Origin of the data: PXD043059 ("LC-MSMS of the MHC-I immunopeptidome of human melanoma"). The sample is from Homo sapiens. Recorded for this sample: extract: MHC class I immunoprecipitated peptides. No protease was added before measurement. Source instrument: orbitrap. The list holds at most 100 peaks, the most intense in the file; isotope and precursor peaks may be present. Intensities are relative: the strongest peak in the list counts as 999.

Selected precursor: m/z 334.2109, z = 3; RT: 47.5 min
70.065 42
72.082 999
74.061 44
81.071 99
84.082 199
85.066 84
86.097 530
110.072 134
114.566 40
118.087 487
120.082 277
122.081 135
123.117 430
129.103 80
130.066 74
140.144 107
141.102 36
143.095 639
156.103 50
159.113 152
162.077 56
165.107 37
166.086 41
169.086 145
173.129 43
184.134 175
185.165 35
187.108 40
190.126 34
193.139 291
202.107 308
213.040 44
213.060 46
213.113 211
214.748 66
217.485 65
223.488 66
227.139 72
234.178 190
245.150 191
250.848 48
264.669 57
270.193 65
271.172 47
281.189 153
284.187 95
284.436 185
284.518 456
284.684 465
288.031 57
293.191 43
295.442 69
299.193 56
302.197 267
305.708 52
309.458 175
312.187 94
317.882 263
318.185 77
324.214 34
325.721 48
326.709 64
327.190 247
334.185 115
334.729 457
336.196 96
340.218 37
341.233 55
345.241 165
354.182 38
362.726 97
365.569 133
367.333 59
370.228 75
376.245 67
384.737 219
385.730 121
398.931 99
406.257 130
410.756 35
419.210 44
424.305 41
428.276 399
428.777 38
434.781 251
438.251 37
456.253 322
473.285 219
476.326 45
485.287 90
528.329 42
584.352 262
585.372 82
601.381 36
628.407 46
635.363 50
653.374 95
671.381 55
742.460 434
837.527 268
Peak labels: y1 118.09; b2 270.19; b3 341.23; b4 456.25; b5 584.35; b6 671.38; b6++ 336.20; b7++ 385.73; y5-NH3++ 264.67; b4-H2O 438.25; b6-H2O 653.37; b6-H2O++ 327.19; V immonium 72.08; K-NH3 immonium 84.08; L/I immonium 86.10
Proposed sequence: RLADKSVLV (confident)
Modifications: none | Monoisotopic mass: 999.6077 Da | Matched intensity: 25% | Bonds covered: 7 of 8 | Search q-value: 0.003 | Source protein: Condensin complex subunit 1 (NCAPD2, Q15021) | Organism: Homo sapiens | Order not shown by the fragments: R1-L2